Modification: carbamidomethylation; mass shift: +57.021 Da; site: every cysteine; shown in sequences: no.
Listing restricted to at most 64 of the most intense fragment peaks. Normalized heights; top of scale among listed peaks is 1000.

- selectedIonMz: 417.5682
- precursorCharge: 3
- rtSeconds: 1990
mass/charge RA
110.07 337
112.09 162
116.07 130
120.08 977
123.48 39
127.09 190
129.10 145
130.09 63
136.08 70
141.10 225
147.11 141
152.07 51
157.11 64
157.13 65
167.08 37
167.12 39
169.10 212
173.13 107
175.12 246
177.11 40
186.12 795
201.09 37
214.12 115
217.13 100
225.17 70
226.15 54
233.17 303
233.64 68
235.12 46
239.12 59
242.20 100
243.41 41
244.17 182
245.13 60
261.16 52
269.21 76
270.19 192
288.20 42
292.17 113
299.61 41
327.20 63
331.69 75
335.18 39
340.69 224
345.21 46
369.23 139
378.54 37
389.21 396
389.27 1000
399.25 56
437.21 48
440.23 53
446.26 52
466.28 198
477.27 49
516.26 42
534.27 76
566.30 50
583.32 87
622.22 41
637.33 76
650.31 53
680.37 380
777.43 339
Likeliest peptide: NVLFPPHTTPK
Est. probability: 99%
PTMs: none
Molecular formula: C59H91N15O15
Error: +0.7 ppm
Matched intensity: 56%
Backbone bonds with an ion: 9 of 10
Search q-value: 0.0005
Protein match: Phosphatidylcholine-sterol acyltransferase (LCAT, P04180)
Neutral mass: 1249.683 Da
Specificity: one end was not made by the enzyme
Order not shown by the fragments: N1-V2
Peaks accounted for: y1 +K (147.11), y2 +P (244.17), y3 +T (345.21), y4 +T (446.26), y5 +H (583.32), y5^2 (292.17), y6 +P (680.37), y6^2 (340.69), y7 +P (777.43), y7^2 (389.21), b2 +NV (214.12), b3 +L (327.20), y1-H2O (129.10), y1-NH3 (130.09), y2-H2O (226.15), y5-NH3 (566.30), y6-H2O^2 (331.69), a2 (186.12), int(FP-CO) (217.13), int(LF-CO) (233.17), int(PH) (235.12), int(HT) (239.12), int(FP) (245.13), int(LF) (261.16), int(PPHTT) (534.27), imm(H) (110.07), imm(F) (120.08)

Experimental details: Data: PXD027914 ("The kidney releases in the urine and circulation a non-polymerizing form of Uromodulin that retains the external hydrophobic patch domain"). Sample: Homo sapiens. Conditions of this sample: material: urine; method: Orbitrap Exploris 480, FAIMS 3 compensation voltages, 180 min gradient. Digestion was done with trypsin. Fragmentation method: HCD.